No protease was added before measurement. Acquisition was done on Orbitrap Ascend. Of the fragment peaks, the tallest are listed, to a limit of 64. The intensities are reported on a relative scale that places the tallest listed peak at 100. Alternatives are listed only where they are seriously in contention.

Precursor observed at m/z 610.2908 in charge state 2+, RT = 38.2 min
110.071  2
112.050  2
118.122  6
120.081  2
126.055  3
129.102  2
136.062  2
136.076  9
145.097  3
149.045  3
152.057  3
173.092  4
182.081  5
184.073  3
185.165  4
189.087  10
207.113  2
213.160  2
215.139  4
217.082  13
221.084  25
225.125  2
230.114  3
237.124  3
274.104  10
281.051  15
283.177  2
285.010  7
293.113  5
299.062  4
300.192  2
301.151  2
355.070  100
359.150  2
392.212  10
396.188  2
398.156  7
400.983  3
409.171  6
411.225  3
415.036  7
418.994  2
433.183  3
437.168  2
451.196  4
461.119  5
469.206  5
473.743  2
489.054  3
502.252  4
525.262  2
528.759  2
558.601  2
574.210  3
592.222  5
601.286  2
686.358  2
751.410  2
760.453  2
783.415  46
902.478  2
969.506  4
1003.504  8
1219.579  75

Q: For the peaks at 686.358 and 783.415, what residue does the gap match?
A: A residue mass of 97.053, that of proline (P), matches the observed gap of 97.057.

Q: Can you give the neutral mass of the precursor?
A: 1218.567 Da, from (m/z − 1.00728) × 2.

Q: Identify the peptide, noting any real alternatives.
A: SEGYPGKRYY
Match confidence: 99%

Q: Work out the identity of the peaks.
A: 136.076 [Y immonium]; 182.081 [y1]; 189.087 [a2]; 217.082 [b2]; 274.104 [b3]; 283.177 [internal-PGK]; 392.212 [y6^2+]; 409.171 [a4]; 437.168 [b4]; 473.743 [y7^2+]; 502.252 [y8^2+]; 601.286 [p-H2O^2+]; 686.358 [y5]; 783.415 [y6]; 1003.504 [y8]; 1219.579 [p]